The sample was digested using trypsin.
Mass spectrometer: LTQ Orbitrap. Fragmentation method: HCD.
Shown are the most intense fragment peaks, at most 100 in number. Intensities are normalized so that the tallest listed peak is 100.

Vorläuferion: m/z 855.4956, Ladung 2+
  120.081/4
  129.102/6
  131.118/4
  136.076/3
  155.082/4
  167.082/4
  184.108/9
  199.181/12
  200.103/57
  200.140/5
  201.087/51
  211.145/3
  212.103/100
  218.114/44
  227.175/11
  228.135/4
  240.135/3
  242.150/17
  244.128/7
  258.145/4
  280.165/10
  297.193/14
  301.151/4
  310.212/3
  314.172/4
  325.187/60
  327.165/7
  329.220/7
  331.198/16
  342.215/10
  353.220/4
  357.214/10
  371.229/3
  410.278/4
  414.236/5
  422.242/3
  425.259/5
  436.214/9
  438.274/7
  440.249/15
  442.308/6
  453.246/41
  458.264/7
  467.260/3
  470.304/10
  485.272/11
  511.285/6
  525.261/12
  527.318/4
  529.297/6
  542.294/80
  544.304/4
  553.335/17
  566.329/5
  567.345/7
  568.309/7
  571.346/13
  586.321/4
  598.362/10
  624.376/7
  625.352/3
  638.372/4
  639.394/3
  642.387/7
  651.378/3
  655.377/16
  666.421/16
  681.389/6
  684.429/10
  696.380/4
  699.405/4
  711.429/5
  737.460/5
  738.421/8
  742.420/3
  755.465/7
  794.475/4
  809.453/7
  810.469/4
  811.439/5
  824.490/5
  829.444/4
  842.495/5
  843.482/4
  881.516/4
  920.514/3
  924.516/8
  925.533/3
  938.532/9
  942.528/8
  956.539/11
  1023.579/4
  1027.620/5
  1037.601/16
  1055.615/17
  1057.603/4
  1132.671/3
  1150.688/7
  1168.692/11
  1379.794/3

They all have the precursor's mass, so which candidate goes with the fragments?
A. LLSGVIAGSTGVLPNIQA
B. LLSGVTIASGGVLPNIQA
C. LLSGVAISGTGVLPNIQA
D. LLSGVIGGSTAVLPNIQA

LLSGVTIASGGVLPNIQA, labeled B.

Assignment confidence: high, 99%
Identified fragments:
542.294,y5
325.187,internal LPN
200.103,y2-H2O
201.087,y2-NH3
218.114,y2
453.246,internal PNIQ
1055.615,b12
553.335,b6-H2O
331.198,y3
655.377,y6
1037.601,b12-H2O
666.421,b7-H2O
571.346,b6
199.181,a2
525.261,y5-NH3
1168.692,b13
227.175,b2
956.539,b11
357.214,internal LSGV
684.429,b7
470.304,b5
938.532,b11-H2O
755.465,b8
438.274,internal LPNI
1150.688,b13-H2O
244.128,internal SGV
1027.620,a12
737.460,b8-H2O
842.495,b9
824.490,b9-H2O
258.145,internal LSG
301.151,internal SGGV
314.172,y3-NH3
881.516,b10-H2O
353.220,b4-H2O
371.229,b4
1379.794,b15
240.135,internal LSG-H2O
310.212,internal VLP